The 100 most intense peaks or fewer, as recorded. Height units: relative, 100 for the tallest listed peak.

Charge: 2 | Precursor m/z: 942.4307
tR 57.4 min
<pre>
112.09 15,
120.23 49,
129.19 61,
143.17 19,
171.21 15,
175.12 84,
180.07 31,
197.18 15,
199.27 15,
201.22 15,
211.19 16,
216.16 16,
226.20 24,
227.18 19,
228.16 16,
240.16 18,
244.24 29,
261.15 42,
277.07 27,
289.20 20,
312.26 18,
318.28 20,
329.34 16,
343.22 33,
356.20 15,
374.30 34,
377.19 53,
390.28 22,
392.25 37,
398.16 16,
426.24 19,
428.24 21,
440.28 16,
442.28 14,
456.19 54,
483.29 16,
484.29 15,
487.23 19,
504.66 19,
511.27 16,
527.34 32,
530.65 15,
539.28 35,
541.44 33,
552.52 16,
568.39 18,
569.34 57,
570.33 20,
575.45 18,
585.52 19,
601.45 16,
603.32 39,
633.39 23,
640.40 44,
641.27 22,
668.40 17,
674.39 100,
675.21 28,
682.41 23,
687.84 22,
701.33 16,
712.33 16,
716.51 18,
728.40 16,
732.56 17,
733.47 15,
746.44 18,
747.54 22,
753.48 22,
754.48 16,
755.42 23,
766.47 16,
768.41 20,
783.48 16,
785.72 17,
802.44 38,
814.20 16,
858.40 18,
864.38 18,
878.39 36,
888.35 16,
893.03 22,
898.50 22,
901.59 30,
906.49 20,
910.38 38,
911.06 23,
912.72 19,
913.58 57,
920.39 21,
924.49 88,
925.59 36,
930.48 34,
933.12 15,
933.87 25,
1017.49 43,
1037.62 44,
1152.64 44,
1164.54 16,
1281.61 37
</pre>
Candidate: GLFEDSAM(ox)SQQPTVSDR
Confidence in the match: very strong, 99%
Elemental formula: C77H122N22O31S
Theoretical neutral mass: 1882.8367 Da
Precursor mass error: +5.4 ppm
Intensity explained: 19%
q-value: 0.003
Precursor neutral mass: 1882.847 Da
Order not fixed by the main ion series: G1-L2, E4-A7, P12-V14, S15-D16
Fragment ions: 120.23 [imm. F], 143.17 [a2], 171.21 [b2], 175.12 [y1], 318.28 [b3], 377.19 [y3], 674.39 [y6], 675.21 [y6 isotope], 802.44 [y7], 930.48 [y8], 1017.49 [y9], 1164.54 [y10]

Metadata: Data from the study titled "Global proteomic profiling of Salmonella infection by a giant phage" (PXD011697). Species of origin: Salmonella phage SPN3US. Conditions of this sample: material: cells; medium: M9CA medium with glucose. Cleavage enzyme: trypsin. Measurements were performed with Orbitrap Fusion Lumos as the instrument. Low-resolution MS/MS; allow 0.5 m/z on fragment masses.